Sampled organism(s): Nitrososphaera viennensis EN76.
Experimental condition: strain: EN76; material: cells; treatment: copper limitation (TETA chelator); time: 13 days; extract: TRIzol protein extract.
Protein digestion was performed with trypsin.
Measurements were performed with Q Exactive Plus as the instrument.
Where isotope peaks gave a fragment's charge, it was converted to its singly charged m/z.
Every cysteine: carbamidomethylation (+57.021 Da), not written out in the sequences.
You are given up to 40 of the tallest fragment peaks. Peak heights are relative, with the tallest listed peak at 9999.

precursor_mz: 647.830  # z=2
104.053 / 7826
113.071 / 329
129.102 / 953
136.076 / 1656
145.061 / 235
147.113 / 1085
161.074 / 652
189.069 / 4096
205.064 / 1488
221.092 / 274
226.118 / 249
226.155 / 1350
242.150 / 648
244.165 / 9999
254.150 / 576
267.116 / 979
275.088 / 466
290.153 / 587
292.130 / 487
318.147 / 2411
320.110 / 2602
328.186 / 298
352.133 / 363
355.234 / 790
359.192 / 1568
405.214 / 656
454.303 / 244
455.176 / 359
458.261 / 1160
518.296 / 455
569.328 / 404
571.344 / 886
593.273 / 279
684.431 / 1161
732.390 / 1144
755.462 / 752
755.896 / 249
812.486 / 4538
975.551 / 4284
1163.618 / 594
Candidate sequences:
1) MGMYGALIVDPK, probability 99%
Modified residues: none; Chemical formula: C58H95N13O16S2; Calculated mass: 1293.6461 Da; Cleavages seen: 11 of 11; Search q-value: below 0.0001; Source protein: Copper-containing nitrite reductase (aniA, A0A060HSA2); Location: 169-180; Protein's organism: Nitrososphaera viennensis; Measured neutral mass: 1293.645 Da; Order not fixed by the main ion series: none
Identified fragments:
147.113 y1+
244.165 y2+
359.192 y3+
458.261 y4+
571.344 y5+
684.431 y6+
755.462 y7+
812.486 y8+
975.551 y9+
1163.618 y11+
189.069 b2+
320.110 b3+
129.102 y1-H2O+
226.155 y2-H2O+
161.074 a2+
221.092 int YG
242.150 int GAL
292.130 int YGA
328.186 int IVD
352.133 int GMY
355.234 int GALI
405.214 int YGAL
104.053 Imm-M
136.076 Imm-Y